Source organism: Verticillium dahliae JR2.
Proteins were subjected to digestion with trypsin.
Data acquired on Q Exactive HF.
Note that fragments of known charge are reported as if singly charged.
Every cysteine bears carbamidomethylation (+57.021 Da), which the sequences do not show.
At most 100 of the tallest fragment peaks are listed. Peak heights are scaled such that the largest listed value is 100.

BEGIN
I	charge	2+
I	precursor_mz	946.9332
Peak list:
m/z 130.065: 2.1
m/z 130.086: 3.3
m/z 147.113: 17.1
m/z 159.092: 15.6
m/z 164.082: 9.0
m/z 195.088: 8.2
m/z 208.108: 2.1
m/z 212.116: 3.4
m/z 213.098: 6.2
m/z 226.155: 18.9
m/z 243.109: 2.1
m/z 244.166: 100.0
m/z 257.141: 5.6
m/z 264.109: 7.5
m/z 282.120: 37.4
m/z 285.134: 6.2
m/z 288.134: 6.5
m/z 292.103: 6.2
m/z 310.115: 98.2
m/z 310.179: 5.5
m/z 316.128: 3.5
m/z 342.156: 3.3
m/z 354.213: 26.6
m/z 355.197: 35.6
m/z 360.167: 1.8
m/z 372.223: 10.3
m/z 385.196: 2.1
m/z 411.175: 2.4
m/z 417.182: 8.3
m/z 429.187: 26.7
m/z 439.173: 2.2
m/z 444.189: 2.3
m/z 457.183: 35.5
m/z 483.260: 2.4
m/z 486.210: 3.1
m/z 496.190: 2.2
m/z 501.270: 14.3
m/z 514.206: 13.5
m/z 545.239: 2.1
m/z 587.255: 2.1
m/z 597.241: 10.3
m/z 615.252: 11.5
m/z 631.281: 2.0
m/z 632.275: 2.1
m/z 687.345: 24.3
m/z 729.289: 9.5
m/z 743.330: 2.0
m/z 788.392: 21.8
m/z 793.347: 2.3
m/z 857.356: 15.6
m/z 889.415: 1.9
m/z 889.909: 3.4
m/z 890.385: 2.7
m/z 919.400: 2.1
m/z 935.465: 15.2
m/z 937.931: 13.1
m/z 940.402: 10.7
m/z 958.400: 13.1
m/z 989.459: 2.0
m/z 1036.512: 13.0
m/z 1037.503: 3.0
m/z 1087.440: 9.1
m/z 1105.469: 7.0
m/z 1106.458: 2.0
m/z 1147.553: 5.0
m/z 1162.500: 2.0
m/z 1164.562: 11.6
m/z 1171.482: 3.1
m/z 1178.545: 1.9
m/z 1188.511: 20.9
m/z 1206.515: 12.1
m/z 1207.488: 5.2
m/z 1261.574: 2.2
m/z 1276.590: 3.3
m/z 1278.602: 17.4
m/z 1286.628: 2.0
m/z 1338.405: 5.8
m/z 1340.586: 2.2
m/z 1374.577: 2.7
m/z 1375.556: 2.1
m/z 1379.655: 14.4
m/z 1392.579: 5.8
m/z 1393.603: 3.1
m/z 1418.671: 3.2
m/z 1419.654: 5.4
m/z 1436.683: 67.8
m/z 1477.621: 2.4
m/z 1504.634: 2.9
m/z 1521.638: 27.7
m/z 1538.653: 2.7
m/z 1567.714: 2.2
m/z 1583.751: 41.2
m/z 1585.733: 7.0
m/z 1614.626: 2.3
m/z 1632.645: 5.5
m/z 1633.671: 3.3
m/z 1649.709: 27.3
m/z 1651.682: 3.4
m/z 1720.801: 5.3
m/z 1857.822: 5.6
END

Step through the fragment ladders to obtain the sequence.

Given a precursor m/z of 946.9332 and a charge of 2+, the neutral mass equals 1891.852 Da.

The y ladder begins at 19.018 (water plus a proton) and is read from the C-terminus:
y1 147.113: +128.095 = K
y2 244.166: +97.053 = P
y3 372.223: +128.057 = Q
y4 501.270: +129.047 = E
y5 687.345: +186.075 = W
y6 788.392: +101.047 = T
y7 935.465: +147.073 = F
y8 1036.512: +101.047 = T
y9 1164.562: +128.050 = Q
y10 1278.602: +114.040 = N
y11 1379.655: +101.053 = T
y12 1436.683: +57.028 = G
y13 1583.751: +147.068 = F
y14 1720.801: +137.050 = H
Subtracting the last y ion from MH+: 172.06 = maybe D + G; order not shown

For the b series, read from the N-terminus and start from a proton (1.007):
b(n) 310.115: +309.108 = an unresolved gap
b(n) 457.183: +147.068 = F
b(n) 514.206: +57.023 = G
b(n) 615.252: +101.046 = T
b(n) 729.289: +114.037 = N
b(n) 857.356: +128.067 = Q
b(n) 958.400: +101.044 = T
b(n) 1105.469: +147.069 = F
b(n) 1206.515: +101.046 = T
b(n) 1392.579: +186.064 = W
b(n) 1521.638: +129.059 = E
b(n) 1649.709: +128.071 = Q
Last b -> MH+ - H2O (whole peptide): 225.14 = maybe K + P; order not shown

So far the sequence reads (172.06 Da)HFGTNQTFTWEQPK, with masses in place of the unread parts.

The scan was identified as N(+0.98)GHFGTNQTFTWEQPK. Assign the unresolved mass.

Gap 172.06 -> N(+0.98)G (172.048)
Total: 1891.849 Da calculated, 1891.852 Da from the precursor.

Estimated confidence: almost certain
Peak identities:
mz,ion
244.166,y2
310.115,b3
1436.683,y12
1583.751,y13
282.120,a3
355.197,y3-NH3
457.183,b4
1521.638,b13
1649.709,b14
429.187,b8++
354.213,y3-H2O
687.345,y5
788.392,y6
1188.511,b11-H2O
226.155,y2-H2O
1278.602,y10
147.113,y1
159.092,imm(W)
857.356,b8
935.465,y7
1379.655,y11
501.270,y4
514.206,b5
937.931,precursor-H2O++
958.400,b9
1036.512,y8
1206.515,b11
1164.562,y9
615.252,b6
940.402,b9-H2O
597.241,b6-H2O
372.223,y3
729.289,b7
195.088,internal GH
1105.469,b10
288.134,internal TW
292.103,b3-H2O
285.134,internal HF
1392.579,b12
257.141,internal HF-CO
1632.645,b14-NH3
1419.654,y12-NH3
1720.801,y14
1147.553,y9-NH3
316.128,internal WE
889.909,y15++ M+1
130.086,y1-NH3
342.156,internal GHF
1418.671,y12-H2O
486.210,a5
1504.634,b13-NH3
1374.577,b12-H2O
483.260,y4-H2O
444.189,internal WEQ
496.190,b5-H2O
1261.574,y10-NH3
439.173,b4-H2O
545.239,internal TWEQ
1375.556,b12-NH3
243.109,internal NQ
587.255,a6
889.415,y15++